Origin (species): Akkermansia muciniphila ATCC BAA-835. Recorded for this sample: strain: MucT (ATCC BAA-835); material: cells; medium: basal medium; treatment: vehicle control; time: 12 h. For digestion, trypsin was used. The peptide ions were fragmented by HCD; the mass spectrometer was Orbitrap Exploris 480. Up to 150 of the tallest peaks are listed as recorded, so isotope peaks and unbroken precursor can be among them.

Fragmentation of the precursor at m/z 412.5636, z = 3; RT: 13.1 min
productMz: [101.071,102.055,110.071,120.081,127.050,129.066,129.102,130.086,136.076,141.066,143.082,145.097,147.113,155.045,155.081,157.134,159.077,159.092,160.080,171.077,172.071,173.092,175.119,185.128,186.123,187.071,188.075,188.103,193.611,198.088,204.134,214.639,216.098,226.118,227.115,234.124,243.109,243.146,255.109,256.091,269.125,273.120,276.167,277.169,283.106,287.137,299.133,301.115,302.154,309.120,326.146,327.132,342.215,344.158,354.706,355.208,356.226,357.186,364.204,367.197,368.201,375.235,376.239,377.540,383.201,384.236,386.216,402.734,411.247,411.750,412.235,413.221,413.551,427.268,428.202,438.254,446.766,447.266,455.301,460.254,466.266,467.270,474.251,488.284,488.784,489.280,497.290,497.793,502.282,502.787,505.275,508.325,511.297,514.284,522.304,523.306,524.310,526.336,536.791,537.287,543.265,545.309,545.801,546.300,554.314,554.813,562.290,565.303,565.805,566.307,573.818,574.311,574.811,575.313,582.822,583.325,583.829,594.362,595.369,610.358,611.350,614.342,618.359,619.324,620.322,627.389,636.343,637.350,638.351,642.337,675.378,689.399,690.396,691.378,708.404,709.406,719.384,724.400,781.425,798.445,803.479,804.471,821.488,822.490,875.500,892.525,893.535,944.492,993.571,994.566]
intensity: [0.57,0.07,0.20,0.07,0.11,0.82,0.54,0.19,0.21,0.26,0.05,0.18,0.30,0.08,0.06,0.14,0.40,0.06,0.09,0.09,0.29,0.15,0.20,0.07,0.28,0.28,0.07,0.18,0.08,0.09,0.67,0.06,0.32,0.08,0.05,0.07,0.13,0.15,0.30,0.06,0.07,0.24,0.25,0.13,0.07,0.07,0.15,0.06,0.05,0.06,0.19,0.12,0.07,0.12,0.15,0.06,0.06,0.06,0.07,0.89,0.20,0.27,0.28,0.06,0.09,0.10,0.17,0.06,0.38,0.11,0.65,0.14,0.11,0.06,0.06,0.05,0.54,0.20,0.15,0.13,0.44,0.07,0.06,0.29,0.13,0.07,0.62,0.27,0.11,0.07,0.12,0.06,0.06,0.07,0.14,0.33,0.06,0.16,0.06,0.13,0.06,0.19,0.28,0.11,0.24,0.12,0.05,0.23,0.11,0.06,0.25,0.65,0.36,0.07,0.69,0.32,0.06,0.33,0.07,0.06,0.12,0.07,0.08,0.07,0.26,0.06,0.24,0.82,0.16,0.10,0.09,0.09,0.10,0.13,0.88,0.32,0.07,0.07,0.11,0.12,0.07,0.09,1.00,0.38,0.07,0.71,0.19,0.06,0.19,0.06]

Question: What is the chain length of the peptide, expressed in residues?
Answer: 12 residues in total.

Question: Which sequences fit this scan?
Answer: AGNTALNKVYGK - 0.99

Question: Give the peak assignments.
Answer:
147.11,y1+
204.13,y2+
367.20,y3+
466.27,y4+
594.36,y5+
708.40,y6+
354.71,y6++
821.49,y7+
892.53,y8+
446.77,y8++
993.57,y9+
497.29,y9++
554.31,y10++
582.82,y11++
129.07,b2+
243.11,b3+
344.16,b4+
129.10,y1-H2O+
130.09,y1-NH3+
186.12,y2-H2O+
691.38,y6-NH3+
402.73,y7-NH3++
875.50,y8-NH3+
438.25,y8-NH3++
488.28,y9-H2O++
545.31,y10-H2O++
545.80,y10-NH3++
573.82,y11-H2O++
574.31,y11-NH3++
326.15,b4-H2O+
327.13,b4-NH3+
101.07,a2+
145.10,TA-CO internal
155.08,TA-H2O internal
157.13,AL-CO internal
172.07,GN internal
173.09,TA internal
185.13,AL internal
188.10,NT-CO internal
198.09,NT-H2O internal
216.10,NT internal
243.15,NK internal
255.11,GNT-H2O internal
269.13,NTA-H2O internal
273.12,GNT internal
287.14,NTA internal
342.22,NKV internal
356.23,LNK internal
427.27,ALNK internal
455.30,LNKV internal
505.28,NKVY internal
136.08,imm. Y
355.21,y6++ M+1
368.20,y3+ M+1
447.27,y8++ M+1
467.27,y4+ M+1
488.78,y9-H2O++ M+1
497.79,y9++ M+1
546.30,y10-NH3++ M+1
554.81,y10++ M+1
574.81,y11-NH3++ M+1
575.31,y11-NH3++ M+2
583.33,y11++ M+1
583.83,y11++ M+2
595.37,y5+ M+1
709.41,y6+ M+1
822.49,y7+ M+1
893.54,y8+ M+1
994.57,y9+ M+1
Likely also present: GENFVTR, 2+, precursor 411.71. Ions: y1+ 175.12, b2+ 187.07, y2+ 276.17, b3+ 301.12, y3+ 375.24, y4+ 522.30, y5+ 636.34